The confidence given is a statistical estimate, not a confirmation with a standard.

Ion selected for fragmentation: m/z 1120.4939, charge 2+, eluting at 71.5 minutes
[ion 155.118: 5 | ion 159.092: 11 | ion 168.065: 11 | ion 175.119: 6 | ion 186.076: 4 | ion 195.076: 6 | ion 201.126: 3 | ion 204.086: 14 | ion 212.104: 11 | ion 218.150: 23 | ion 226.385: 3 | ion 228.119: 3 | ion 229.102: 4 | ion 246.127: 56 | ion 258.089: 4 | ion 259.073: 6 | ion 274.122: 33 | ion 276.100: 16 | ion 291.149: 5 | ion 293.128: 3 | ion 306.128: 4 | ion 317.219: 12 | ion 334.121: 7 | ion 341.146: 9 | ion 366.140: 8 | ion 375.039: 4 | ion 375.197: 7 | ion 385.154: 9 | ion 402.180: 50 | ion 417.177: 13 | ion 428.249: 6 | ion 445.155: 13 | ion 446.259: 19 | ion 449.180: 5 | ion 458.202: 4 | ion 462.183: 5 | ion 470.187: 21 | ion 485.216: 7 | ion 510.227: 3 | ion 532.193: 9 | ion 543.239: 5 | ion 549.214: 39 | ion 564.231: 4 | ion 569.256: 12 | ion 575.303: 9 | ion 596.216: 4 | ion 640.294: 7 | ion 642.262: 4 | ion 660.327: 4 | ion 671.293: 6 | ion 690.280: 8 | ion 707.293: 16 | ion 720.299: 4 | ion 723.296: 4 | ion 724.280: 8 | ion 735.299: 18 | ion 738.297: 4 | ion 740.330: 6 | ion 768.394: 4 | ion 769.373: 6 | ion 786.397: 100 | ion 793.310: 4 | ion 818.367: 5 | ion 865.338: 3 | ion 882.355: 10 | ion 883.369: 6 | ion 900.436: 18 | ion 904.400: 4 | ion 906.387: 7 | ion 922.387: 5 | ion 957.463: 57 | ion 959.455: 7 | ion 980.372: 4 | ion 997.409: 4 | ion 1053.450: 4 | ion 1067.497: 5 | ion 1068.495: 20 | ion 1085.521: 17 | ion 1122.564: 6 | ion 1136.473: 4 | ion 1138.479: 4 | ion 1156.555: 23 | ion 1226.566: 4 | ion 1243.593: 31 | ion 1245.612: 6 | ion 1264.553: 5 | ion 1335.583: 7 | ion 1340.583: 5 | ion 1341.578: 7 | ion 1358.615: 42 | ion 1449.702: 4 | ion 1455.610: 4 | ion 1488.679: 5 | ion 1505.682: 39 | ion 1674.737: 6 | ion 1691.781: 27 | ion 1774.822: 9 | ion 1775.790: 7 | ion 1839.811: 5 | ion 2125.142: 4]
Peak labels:
| m/z | ion |
|---|---|
| 786.397 | y7 |
| 957.463 | y9 |
| 246.127 | a2 |
| 402.180 | b3 |
| 1358.615 | y13 |
| 549.214 | b4 |
| 1505.682 | y14 |
| 274.122 | b2 |
| 1243.593 | y12 |
| 1691.781 | y15 |
| 1156.555 | y11 |
| 218.150 | y2 |
| 470.187 | internal PNEE |
| 1068.495 | y10-NH3 |
| 446.259 | y4 |
| 900.436 | y8 |
| 735.299 | b5 |
| 1085.521 | y10 |
| 276.100 | internal QM[Oxidation] |
| 317.219 | y3 |
| 569.256 | internal PNEEV |
| 159.092 | Imm-W |
| 212.104 | internal NP |
| 882.355 | b6 |
| 532.193 | b4-NH3 |
| 575.303 | y5 |
| 341.146 | internal PNE |
| 385.154 | b3-NH3 |
| 640.294 | internal PNEEVA |
| 334.121 | internal M[Oxidation]W |
| 485.216 | b4-CH4SO |
| 1341.578 | y13-NH3 |
| 769.373 | y7-NH3 |
| 1674.737 | y15-NH3 |
| 671.293 | y13-NH3^2 |
| 428.249 | y4-H2O |
| 1488.679 | y14-NH3 |
| 462.183 | internal QM[Oxidation]W |
| 818.367 | b6-CH4SO |
| 1067.497 | y10-H2O |
| 449.180 | internal WFD |
| 768.394 | y7-H2O |
| 596.216 | internal M[Oxidation]WFD |
| 980.372 | b7-NH3 |
| 306.128 | internal M[Oxidation]W-CO |
| 1226.566 | y12-NH3 |
| 865.338 | b6-NH3 |
| 201.126 | y2-NH3 |
Sequence: C[Carbamidomethyl]IQM[Oxidation]WFDSAQGNPNEEVAK
Probability: 99%
Modifications: carbamidomethylation on C1 and oxidation on M4
Molecular formula: C95H142N26O33S2
Error: +2.6 ppm
From protein: Folate receptor gamma (FOLR3, P41439)
Position in protein: 209-227
Precursor neutral mass: 2238.973 Da

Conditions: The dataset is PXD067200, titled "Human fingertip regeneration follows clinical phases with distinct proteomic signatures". The sample comes from Homo sapiens. Digestion was done with trypsin. These spectra were measured on Q Exactive HF.